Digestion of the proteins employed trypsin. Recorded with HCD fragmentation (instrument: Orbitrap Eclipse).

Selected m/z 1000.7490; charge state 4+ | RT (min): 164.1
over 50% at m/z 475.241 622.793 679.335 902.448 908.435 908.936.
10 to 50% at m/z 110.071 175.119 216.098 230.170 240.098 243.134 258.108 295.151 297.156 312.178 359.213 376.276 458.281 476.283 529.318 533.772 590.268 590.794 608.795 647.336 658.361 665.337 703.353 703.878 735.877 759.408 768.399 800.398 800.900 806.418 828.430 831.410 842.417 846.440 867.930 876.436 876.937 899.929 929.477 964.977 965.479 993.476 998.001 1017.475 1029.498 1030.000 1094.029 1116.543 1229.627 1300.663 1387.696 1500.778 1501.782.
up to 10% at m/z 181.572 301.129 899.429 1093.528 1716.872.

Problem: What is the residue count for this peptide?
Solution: The peptide is 33 residues long.

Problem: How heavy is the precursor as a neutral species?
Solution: Subtract 1.00728 from the m/z and multiply the result by 4: 3998.967 Da.

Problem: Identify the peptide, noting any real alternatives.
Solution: [+229.1629]-EVAETSM[+15.9949]HNLLETDIEQVSQLSALVDAQLDYHR (99%)

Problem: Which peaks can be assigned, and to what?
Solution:
908.94 b14(2+) isotope
908.44 b14(2+)
475.24 y3
902.45 y7
622.79 b9(2+)
679.34 b10(2+)
1387.70 y12
175.12 y1
110.07 Imm-H
1017.48 y8
800.90 b12(2+) isotope
1116.54 y9
735.88 b11(2+)
800.40 b12(2+)
1030.00 b16(2+) isotope
1229.63 y10
658.36 b4
846.44 b6
230.17 tag ion
929.48 b7-64
216.10 int(SQ)
899.93 b14-17(2+)
993.48 b7
1300.66 y11
965.48 a7
359.21 b1
458.28 b2
529.32 b3
240.10 int(EQ-18)
759.41 b5
1501.78 y13 isotope
1029.50 b16(2+)
1094.03 b17(2+) isotope
590.27 y4
703.35 y5
312.18 y2
1500.78 y13
295.15 y2-17
831.41 y6
828.43 b6-18
964.98 b15(2+)
258.11 int(EQ)
243.13 int(LE)
899.43 b14-18(2+)
1093.53 b17(2+)
301.13 int(YH)

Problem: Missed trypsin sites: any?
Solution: No missed sites.

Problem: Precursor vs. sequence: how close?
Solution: From the calculated m/z, 1000.7506, an error of -1.6 ppm follows.

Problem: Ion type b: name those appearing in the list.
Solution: b1, b2, b3, b4, b5, b6, b7, b9, b10, b11, b12, b14, b15, b16 and b17.

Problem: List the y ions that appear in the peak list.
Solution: y1, y2, y3, y4, y5, y6, y7, y8, y9, y10, y11, y12 and y13.